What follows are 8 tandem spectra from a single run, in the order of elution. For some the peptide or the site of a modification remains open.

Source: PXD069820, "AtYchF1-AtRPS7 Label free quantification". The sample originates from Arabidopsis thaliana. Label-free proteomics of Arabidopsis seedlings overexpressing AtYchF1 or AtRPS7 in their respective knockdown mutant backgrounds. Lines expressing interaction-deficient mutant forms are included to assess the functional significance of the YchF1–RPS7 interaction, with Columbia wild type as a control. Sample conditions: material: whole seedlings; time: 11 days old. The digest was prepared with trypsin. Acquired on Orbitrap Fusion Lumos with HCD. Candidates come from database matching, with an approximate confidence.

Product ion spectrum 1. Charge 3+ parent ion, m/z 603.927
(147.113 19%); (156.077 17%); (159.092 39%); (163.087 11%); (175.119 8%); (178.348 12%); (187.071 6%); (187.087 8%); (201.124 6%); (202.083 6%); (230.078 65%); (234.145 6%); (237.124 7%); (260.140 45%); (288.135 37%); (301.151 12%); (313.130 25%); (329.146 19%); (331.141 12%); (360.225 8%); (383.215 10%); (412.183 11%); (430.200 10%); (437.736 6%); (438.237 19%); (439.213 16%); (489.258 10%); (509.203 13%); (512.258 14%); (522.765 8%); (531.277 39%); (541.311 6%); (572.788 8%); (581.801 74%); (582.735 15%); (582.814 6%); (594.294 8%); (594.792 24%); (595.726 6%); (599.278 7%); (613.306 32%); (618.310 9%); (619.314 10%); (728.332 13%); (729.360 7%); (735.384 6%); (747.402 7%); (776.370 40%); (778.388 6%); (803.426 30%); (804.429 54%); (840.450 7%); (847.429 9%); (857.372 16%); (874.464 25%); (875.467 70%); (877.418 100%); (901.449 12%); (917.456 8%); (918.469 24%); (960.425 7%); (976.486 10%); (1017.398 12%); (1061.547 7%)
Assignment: GGGGSGC[Carbamidomethyl]YNC[Carbamidomethyl]GELGHISK (prob. 60%); or anything else (prob. 40%)
Identified fragments:
(147.113 19%) [y1]; (156.077 17%) [?]; (159.092 39%) [?]; (163.087 11%) [?]; (175.119 8%) [?]; (178.348 12%) [?]; (187.071 6%) [?]; (187.087 8%) [?]; (201.124 6%) [?]; (202.083 6%) [?]; (230.078 65%) [?]; (234.145 6%) [y2]; (237.124 7%) [?]; (260.140 45%) [?]; (288.135 37%) [?]; (301.151 12%) [?]; (313.130 25%) [?]; (329.146 19%) [?]; (331.141 12%) [?]; (360.225 8%) [?]; (383.215 10%) [y7-H2O 2+]; (412.183 11%) [?]; (430.200 10%) [?]; (437.736 6%) [?]; (438.237 19%) [?]; (439.213 16%) [?]; (489.258 10%) [?]; (509.203 13%) [?]; (512.258 14%) [?]; (522.765 8%) [?]; (531.277 39%) [?]; (541.311 6%) [y5]; (572.788 8%) [?]; (581.801 74%) [?]; (582.735 15%) [?]; (582.814 6%) [?]; (594.294 8%) [?]; (594.792 24%) [?]; (595.726 6%) [?]; (599.278 7%) [?]; (613.306 32%) [?]; (618.310 9%) [?]; (619.314 10%) [?]; (728.332 13%) [?]; (729.360 7%) [?]; (735.384 6%) [?]; (747.402 7%) [?]; (776.370 40%) [?]; (778.388 6%) [?]; (803.426 30%) [?]; (804.429 54%) [?]; (840.450 7%) [y8]; (847.429 9%) [?]; (857.372 16%) [?]; (874.464 25%) [?]; (875.467 70%) [?]; (877.418 100%) [?]; (901.449 12%) [?]; (917.456 8%) [?]; (918.469 24%) [?]; (960.425 7%) [?]; (976.486 10%) [?]; (1017.398 12%) [?]; (1061.547 7%) [?]

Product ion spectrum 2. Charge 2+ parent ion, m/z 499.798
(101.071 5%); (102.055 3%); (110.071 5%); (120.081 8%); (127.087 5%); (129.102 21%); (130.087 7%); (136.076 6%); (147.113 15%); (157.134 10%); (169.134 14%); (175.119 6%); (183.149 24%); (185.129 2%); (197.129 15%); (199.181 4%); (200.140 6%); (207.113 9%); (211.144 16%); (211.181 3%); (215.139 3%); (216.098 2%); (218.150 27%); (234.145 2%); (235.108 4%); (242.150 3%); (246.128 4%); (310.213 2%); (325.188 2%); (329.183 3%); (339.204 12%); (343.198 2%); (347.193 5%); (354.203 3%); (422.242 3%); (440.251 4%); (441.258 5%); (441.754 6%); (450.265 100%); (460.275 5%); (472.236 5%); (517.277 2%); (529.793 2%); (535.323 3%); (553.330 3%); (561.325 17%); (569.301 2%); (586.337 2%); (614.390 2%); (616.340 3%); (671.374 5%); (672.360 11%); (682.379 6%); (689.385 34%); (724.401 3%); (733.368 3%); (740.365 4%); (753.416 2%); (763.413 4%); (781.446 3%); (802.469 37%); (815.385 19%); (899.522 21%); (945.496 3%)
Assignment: VPLQTIEAK (prob. 99%)
Identified fragments:
(101.071 5%) [Imm-Q]; (102.055 3%) [Imm-E]; (110.071 5%) [?]; (120.081 8%) [?]; (127.087 5%) [?]; (129.102 21%) [y1-H2O]; (130.087 7%) [y1-NH3]; (136.076 6%) [?]; (147.113 15%) [y1]; (157.134 10%) [?]; (169.134 14%) [a2]; (175.119 6%) [?]; (183.149 24%) [int PL-CO]; (185.129 2%) [?]; (197.129 15%) [b2]; (199.181 4%) [?]; (200.140 6%) [y2-H2O]; (207.113 9%) [?]; (211.144 16%) [int PL]; (211.181 3%) [?]; (215.139 3%) [int TI]; (216.098 2%) [?]; (218.150 27%) [y2]; (234.145 2%) [?]; (235.108 4%) [?]; (242.150 3%) [int LQ]; (246.128 4%) [?]; (310.213 2%) [b3]; (325.188 2%) [int LQT-H2O]; (329.183 3%) [y3-H2O]; (339.204 12%) [int PLQ]; (343.198 2%) [int LQT]; (347.193 5%) [y3]; (354.203 3%) [?]; (422.242 3%) [?]; (440.251 4%) [int PLQT]; (441.258 5%) [y8-H2O 2+]; (441.754 6%) [y8-NH3 2+]; (450.265 100%) [y8 2+]; (460.275 5%) [y4]; (472.236 5%) [?]; (517.277 2%) [?]; (529.793 2%) [?]; (535.323 3%) [?]; (553.330 3%) [?]; (561.325 17%) [y5]; (569.301 2%) [?]; (586.337 2%) [?]; (614.390 2%) [?]; (616.340 3%) [?]; (671.374 5%) [y6-H2O]; (672.360 11%) [y6-NH3]; (682.379 6%) [int PLQTIE]; (689.385 34%) [y6]; (724.401 3%) [?]; (733.368 3%) [?]; (740.365 4%) [?]; (753.416 2%) [?]; (763.413 4%) [?]; (781.446 3%) [b7]; (802.469 37%) [y7]; (815.385 19%) [?]; (899.522 21%) [y8]; (945.496 3%) [?]

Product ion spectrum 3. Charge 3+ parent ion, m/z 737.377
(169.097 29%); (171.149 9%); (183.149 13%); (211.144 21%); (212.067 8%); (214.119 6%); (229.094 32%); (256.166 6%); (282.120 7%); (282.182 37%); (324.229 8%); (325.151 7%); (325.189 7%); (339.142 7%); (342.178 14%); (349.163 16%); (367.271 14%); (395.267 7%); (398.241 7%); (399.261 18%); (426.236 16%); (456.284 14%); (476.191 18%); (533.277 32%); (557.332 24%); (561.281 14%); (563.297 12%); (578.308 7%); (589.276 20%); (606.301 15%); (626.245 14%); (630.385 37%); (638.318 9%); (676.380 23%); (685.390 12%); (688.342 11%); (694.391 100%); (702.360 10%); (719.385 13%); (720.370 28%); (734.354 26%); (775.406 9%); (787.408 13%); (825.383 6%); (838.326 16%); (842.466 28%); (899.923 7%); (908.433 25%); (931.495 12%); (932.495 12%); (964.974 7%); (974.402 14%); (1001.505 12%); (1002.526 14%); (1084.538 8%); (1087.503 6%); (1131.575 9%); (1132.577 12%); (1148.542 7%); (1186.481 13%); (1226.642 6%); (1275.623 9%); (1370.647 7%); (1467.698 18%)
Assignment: APLIPNHPPDNSDPDPTTAIK (prob. 90%)
Identified fragments:
(169.097 29%) [b2]; (171.149 9%) [?]; (183.149 13%) [?]; (211.144 21%) [?]; (212.067 8%) [?]; (214.119 6%) [?]; (229.094 32%) [?]; (256.166 6%) [?]; (282.120 7%) [?]; (282.182 37%) [b3]; (324.229 8%) [int PLI]; (325.151 7%) [?]; (325.189 7%) [int IPN]; (339.142 7%) [?]; (342.178 14%) [?]; (349.163 16%) [int PNH]; (367.271 14%) [a4]; (395.267 7%) [b4]; (398.241 7%) [?]; (399.261 18%) [?]; (426.236 16%) [?]; (456.284 14%) [?]; (476.191 18%) [?]; (533.277 32%) [?]; (557.332 24%) [?]; (561.281 14%) [?]; (563.297 12%) [?]; (578.308 7%) [?]; (589.276 20%) [?]; (606.301 15%) [?]; (626.245 14%) [int PPDNSD]; (630.385 37%) [y6]; (638.318 9%) [?]; (676.380 23%) [?]; (685.390 12%) [?]; (688.342 11%) [?]; (694.391 100%) [?]; (702.360 10%) [?]; (719.385 13%) [?]; (720.370 28%) [?]; (734.354 26%) [y14 2+]; (775.406 9%) [?]; (787.408 13%) [?]; (825.383 6%) [?]; (838.326 16%) [?]; (842.466 28%) [y8]; (899.923 7%) [y17-NH3 2+]; (908.433 25%) [y17 2+]; (931.495 12%) [?]; (932.495 12%) [?]; (964.974 7%) [y18 2+]; (974.402 14%) [?]; (1001.505 12%) [?]; (1002.526 14%) [?]; (1084.538 8%) [?]; (1087.503 6%) [?]; (1131.575 9%) [?]; (1132.577 12%) [?]; (1148.542 7%) [?]; (1186.481 13%) [?]; (1226.642 6%) [?]; (1275.623 9%) [?]; (1370.647 7%) [y13]; (1467.698 18%) [y14]
Another precursor seems to contribute: NNLEAGVIEPAMSK (2+), giving b2 229.094, b3 342.178, y5 533.277, y7 775.406, y9 931.495, y10 1002.526, y11 1131.575

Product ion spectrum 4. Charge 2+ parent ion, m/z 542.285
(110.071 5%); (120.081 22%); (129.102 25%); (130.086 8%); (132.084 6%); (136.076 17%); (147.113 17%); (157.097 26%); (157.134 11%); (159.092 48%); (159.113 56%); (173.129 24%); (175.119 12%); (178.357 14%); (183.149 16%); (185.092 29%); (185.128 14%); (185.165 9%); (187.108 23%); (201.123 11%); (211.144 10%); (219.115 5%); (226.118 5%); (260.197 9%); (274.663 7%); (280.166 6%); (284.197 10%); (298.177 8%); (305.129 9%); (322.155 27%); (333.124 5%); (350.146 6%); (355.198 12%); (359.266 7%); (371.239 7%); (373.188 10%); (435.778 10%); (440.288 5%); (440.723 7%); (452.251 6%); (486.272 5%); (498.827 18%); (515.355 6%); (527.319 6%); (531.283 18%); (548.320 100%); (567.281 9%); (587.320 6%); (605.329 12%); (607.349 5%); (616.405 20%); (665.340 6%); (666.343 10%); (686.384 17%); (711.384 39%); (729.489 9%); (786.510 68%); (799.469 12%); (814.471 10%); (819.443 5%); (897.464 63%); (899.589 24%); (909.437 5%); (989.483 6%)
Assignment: SVWYPYIR (prob. 98%)
Identified fragments:
(110.071 5%) [?]; (120.081 22%) [?]; (129.102 25%) [?]; (130.086 8%) [?]; (132.084 6%) [?]; (136.076 17%) [Imm-Y]; (147.113 17%) [?]; (157.097 26%) [?]; (157.134 11%) [?]; (159.092 48%) [Imm-W]; (159.113 56%) [a2]; (173.129 24%) [?]; (175.119 12%) [y1]; (178.357 14%) [?]; (183.149 16%) [?]; (185.092 29%) [?]; (185.128 14%) [?]; (185.165 9%) [?]; (187.108 23%) [b2]; (201.123 11%) [?]; (211.144 10%) [?]; (219.115 5%) [?]; (226.118 5%) [?]; (260.197 9%) [?]; (274.663 7%) [y4 2+]; (280.166 6%) [?]; (284.197 10%) [?]; (298.177 8%) [?]; (305.129 9%) [?]; (322.155 27%) [?]; (333.124 5%) [?]; (350.146 6%) [?]; (355.198 12%) [?]; (359.266 7%) [?]; (371.239 7%) [?]; (373.188 10%) [b3]; (435.778 10%) [?]; (440.288 5%) [?]; (440.723 7%) [y6-NH3 2+]; (452.251 6%) [?]; (486.272 5%) [?]; (498.827 18%) [?]; (515.355 6%) [?]; (527.319 6%) [?]; (531.283 18%) [?]; (548.320 100%) [y4]; (567.281 9%) [?]; (587.320 6%) [?]; (605.329 12%) [?]; (607.349 5%) [?]; (616.405 20%) [?]; (665.340 6%) [?]; (666.343 10%) [?]; (686.384 17%) [?]; (711.384 39%) [y5]; (729.489 9%) [?]; (786.510 68%) [?]; (799.469 12%) [?]; (814.471 10%) [?]; (819.443 5%) [?]; (897.464 63%) [y6]; (899.589 24%) [?]; (909.437 5%) [?]; (989.483 6%) [?]
Another precursor seems to contribute: SPIGITGVVLK (2+), giving y1 147.113, b2 185.092, y2 260.197, b3 298.177, b4 355.198, y3 359.266, y5 515.355, y6 616.405, y7 729.489, y8 786.510, y9 899.589

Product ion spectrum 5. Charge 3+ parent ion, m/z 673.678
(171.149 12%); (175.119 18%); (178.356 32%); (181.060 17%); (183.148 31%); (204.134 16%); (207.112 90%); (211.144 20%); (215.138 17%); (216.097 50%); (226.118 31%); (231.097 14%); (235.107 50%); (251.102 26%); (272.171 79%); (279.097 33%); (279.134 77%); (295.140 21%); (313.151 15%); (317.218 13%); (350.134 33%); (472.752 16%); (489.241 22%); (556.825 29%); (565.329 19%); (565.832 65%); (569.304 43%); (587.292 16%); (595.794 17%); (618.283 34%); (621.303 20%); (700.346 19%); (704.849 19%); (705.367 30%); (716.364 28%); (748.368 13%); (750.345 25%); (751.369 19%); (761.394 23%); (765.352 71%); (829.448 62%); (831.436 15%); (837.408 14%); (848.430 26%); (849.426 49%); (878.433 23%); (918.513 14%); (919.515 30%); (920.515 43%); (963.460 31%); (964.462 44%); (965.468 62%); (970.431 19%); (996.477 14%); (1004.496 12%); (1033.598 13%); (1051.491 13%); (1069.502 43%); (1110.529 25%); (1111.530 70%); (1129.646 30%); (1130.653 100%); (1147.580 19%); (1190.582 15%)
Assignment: KMVEVEIPQSLFEEQGR (prob. 99%)
Identified fragments:
(171.149 12%) [?]; (175.119 18%) [y1]; (178.356 32%) [?]; (181.060 17%) [?]; (183.148 31%) [?]; (204.134 16%) [?]; (207.112 90%) [?]; (211.144 20%) [?]; (215.138 17%) [?]; (216.097 50%) [?]; (226.118 31%) [?]; (231.097 14%) [?]; (235.107 50%) [?]; (251.102 26%) [?]; (272.171 79%) [?]; (279.097 33%) [?]; (279.134 77%) [?]; (295.140 21%) [?]; (313.151 15%) [?]; (317.218 13%) [?]; (350.134 33%) [?]; (472.752 16%) [?]; (489.241 22%) [y4]; (556.825 29%) [?]; (565.329 19%) [?]; (565.832 65%) [?]; (569.304 43%) [?]; (587.292 16%) [?]; (595.794 17%) [y10 2+]; (618.283 34%) [y5]; (621.303 20%) [?]; (700.346 19%) [?]; (704.849 19%) [?]; (705.367 30%) [?]; (716.364 28%) [b6]; (748.368 13%) [?]; (750.345 25%) [?]; (751.369 19%) [?]; (761.394 23%) [?]; (765.352 71%) [y6]; (829.448 62%) [b7]; (831.436 15%) [?]; (837.408 14%) [?]; (848.430 26%) [?]; (849.426 49%) [?]; (878.433 23%) [y7]; (918.513 14%) [?]; (919.515 30%) [?]; (920.515 43%) [?]; (963.460 31%) [?]; (964.462 44%) [?]; (965.468 62%) [y8]; (970.431 19%) [?]; (996.477 14%) [?]; (1004.496 12%) [?]; (1033.598 13%) [?]; (1051.491 13%) [?]; (1069.502 43%) [?]; (1110.529 25%) [?]; (1111.530 70%) [?]; (1129.646 30%) [?]; (1130.653 100%) [?]; (1147.580 19%) [?]; (1190.582 15%) [y10]

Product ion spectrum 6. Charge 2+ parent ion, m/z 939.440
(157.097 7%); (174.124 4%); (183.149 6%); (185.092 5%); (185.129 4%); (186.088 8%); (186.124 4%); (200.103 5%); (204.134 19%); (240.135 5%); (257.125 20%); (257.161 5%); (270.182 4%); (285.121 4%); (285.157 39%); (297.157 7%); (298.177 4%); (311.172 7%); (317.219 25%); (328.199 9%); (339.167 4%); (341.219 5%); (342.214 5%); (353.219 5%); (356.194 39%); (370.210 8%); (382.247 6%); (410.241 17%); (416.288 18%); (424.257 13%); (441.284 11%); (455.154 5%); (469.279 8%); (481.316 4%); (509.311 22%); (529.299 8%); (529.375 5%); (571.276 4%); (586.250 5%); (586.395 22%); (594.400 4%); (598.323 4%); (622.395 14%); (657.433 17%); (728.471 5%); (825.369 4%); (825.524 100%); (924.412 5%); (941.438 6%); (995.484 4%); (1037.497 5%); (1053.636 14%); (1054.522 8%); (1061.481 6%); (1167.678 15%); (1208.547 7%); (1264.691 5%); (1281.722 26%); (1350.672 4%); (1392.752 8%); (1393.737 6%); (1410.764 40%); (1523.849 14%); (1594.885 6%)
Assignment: SPISADVFGSAC[Carbamidomethyl]YTFQK (prob. 90%)
Identified fragments:
(157.097 7%) [a2]; (174.124 4%) [?]; (183.149 6%) [?]; (185.092 5%) [b2]; (185.129 4%) [?]; (186.088 8%) [?]; (186.124 4%) [?]; (200.103 5%) [?]; (204.134 19%) [?]; (240.135 5%) [?]; (257.125 20%) [?]; (257.161 5%) [y2-H2O]; (270.182 4%) [a3]; (285.121 4%) [?]; (285.157 39%) [?]; (297.157 7%) [?]; (298.177 4%) [b3]; (311.172 7%) [?]; (317.219 25%) [?]; (328.199 9%) [?]; (339.167 4%) [?]; (341.219 5%) [?]; (342.214 5%) [?]; (353.219 5%) [?]; (356.194 39%) [?]; (370.210 8%) [?]; (382.247 6%) [?]; (410.241 17%) [?]; (416.288 18%) [?]; (424.257 13%) [?]; (441.284 11%) [?]; (455.154 5%) [?]; (469.279 8%) [?]; (481.316 4%) [?]; (509.311 22%) [?]; (529.299 8%) [?]; (529.375 5%) [?]; (571.276 4%) [b6]; (586.250 5%) [?]; (586.395 22%) [?]; (594.400 4%) [?]; (598.323 4%) [?]; (622.395 14%) [?]; (657.433 17%) [?]; (728.471 5%) [?]; (825.369 4%) [?]; (825.524 100%) [?]; (924.412 5%) [?]; (941.438 6%) [?]; (995.484 4%) [?]; (1037.497 5%) [?]; (1053.636 14%) [?]; (1054.522 8%) [?]; (1061.481 6%) [y9]; (1167.678 15%) [?]; (1208.547 7%) [y10]; (1264.691 5%) [?]; (1281.722 26%) [?]; (1350.672 4%) [?]; (1392.752 8%) [?]; (1393.737 6%) [?]; (1410.764 40%) [?]; (1523.849 14%) [?]; (1594.885 6%) [?]
Another precursor seems to contribute: VGQAIENNDLPAAGLVLGK (2+), giving y2 204.134, b3 285.157, y3 317.219, b4 356.194, y4 416.288, b5 469.279, y5 529.375, y6 586.395, b6 598.323, y7 657.433, y8 728.471, y9 825.524, b9 941.438, y11 1053.636, b10 1054.522, y12 1167.678, y13 1281.722, b14 1350.672, y14 1410.764, y15 1523.849, y16 1594.885

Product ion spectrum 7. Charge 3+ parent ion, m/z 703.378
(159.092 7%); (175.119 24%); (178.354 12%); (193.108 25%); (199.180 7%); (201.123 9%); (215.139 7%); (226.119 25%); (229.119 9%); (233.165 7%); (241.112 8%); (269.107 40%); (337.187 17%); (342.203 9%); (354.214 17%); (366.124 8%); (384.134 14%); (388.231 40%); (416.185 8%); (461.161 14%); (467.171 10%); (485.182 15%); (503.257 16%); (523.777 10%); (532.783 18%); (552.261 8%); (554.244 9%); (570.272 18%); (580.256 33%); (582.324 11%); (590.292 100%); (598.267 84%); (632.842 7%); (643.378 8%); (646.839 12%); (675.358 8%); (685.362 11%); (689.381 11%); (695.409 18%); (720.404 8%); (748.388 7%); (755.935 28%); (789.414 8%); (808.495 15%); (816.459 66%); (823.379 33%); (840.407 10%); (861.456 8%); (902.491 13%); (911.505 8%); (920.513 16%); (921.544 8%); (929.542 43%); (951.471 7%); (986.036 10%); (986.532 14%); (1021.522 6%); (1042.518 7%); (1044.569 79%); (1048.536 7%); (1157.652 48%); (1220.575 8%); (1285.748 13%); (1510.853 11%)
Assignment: HMDTLPQKLDLLLSDAAAR (prob. 99%)
Identified fragments:
(159.092 7%) [?]; (175.119 24%) [y1]; (178.354 12%) [?]; (193.108 25%) [?]; (199.180 7%) [?]; (201.123 9%) [int LS]; (215.139 7%) [int TL]; (226.119 25%) [int PQ]; (229.119 9%) [int LD]; (233.165 7%) [?]; (241.112 8%) [a2]; (269.107 40%) [b2]; (337.187 17%) [?]; (342.203 9%) [int LDL]; (354.214 17%) [int PQK]; (366.124 8%) [b3-H2O]; (384.134 14%) [b3]; (388.231 40%) [y4]; (416.185 8%) [?]; (461.161 14%) [?]; (467.171 10%) [b4-H2O]; (485.182 15%) [b4]; (503.257 16%) [y5]; (523.777 10%) [b9-H2O 2+]; (532.783 18%) [b9 2+]; (552.261 8%) [?]; (554.244 9%) [?]; (570.272 18%) [a5]; (580.256 33%) [b5-H2O]; (582.324 11%) [int PQKLD]; (590.292 100%) [y6]; (598.267 84%) [b5]; (632.842 7%) [?]; (643.378 8%) [y12 2+]; (646.839 12%) [b11 2+]; (675.358 8%) [?]; (685.362 11%) [y7-H2O]; (689.381 11%) [?]; (695.409 18%) [int PQKLDL]; (720.404 8%) [?]; (748.388 7%) [?]; (755.935 28%) [y14 2+]; (789.414 8%) [?]; (808.495 15%) [?]; (816.459 66%) [y8]; (823.379 33%) [b7]; (840.407 10%) [?]; (861.456 8%) [?]; (902.491 13%) [?]; (911.505 8%) [y17-H2O 2+]; (920.513 16%) [y17 2+]; (921.544 8%) [?]; (929.542 43%) [y9]; (951.471 7%) [b8]; (986.036 10%) [y18 2+]; (986.532 14%) [y18 2+ 13C]; (1021.522 6%) [?]; (1042.518 7%) [?]; (1044.569 79%) [y10]; (1048.536 7%) [?]; (1157.652 48%) [y11]; (1220.575 8%) [?]; (1285.748 13%) [y12]; (1510.853 11%) [y14]

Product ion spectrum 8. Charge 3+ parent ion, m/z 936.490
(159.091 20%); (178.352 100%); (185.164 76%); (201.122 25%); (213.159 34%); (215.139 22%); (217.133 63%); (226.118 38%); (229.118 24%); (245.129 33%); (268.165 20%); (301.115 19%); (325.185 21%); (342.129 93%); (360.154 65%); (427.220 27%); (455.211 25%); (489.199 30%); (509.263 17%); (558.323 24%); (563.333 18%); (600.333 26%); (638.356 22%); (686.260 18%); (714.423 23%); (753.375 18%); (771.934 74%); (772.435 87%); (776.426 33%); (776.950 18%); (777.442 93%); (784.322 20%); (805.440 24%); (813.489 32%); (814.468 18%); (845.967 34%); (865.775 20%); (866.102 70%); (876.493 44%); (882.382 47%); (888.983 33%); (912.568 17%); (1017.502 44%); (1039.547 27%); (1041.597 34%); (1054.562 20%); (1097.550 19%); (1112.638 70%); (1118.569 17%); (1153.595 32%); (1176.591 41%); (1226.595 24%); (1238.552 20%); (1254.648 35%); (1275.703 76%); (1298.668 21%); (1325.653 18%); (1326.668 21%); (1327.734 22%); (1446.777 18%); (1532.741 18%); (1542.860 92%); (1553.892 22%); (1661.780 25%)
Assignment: LVPFDEGC[Carbamidomethyl]LSFPGIYAEVVRPQSVK (prob. 90%)
Identified fragments:
(159.091 20%) [?]; (178.352 100%) [?]; (185.164 76%) [a2]; (201.122 25%) [?]; (213.159 34%) [b2]; (215.139 22%) [?]; (217.133 63%) [?]; (226.118 38%) [?]; (229.118 24%) [?]; (245.129 33%) [?]; (268.165 20%) [int PGI]; (301.115 19%) [?]; (325.185 21%) [?]; (342.129 93%) [?]; (360.154 65%) [int PFD]; (427.220 27%) [?]; (455.211 25%) [?]; (489.199 30%) [int PFDE]; (509.263 17%) [?]; (558.323 24%) [y5]; (563.333 18%) [?]; (600.333 26%) [?]; (638.356 22%) [y11 2+]; (686.260 18%) [?]; (714.423 23%) [y6]; (753.375 18%) [?]; (771.934 74%) [y14 2+]; (772.435 87%) [y14 2+ 13C]; (776.426 33%) [?]; (776.950 18%) [?]; (777.442 93%) [?]; (784.322 20%) [?]; (805.440 24%) [?]; (813.489 32%) [y7]; (814.468 18%) [?]; (845.967 34%) [?]; (865.775 20%) [?]; (866.102 70%) [?]; (876.493 44%) [?]; (882.382 47%) [?]; (888.983 33%) [y16 2+]; (912.568 17%) [y8]; (1017.502 44%) [?]; (1039.547 27%) [?]; (1041.597 34%) [y9]; (1054.562 20%) [?]; (1097.550 19%) [?]; (1112.638 70%) [y10]; (1118.569 17%) [y20 2+]; (1153.595 32%) [?]; (1176.591 41%) [?]; (1226.595 24%) [?]; (1238.552 20%) [?]; (1254.648 35%) [?]; (1275.703 76%) [y11]; (1298.668 21%) [?]; (1325.653 18%) [?]; (1326.668 21%) [?]; (1327.734 22%) [?]; (1446.777 18%) [?]; (1532.741 18%) [b14]; (1542.860 92%) [y14]; (1553.892 22%) [?]; (1661.780 25%) [?]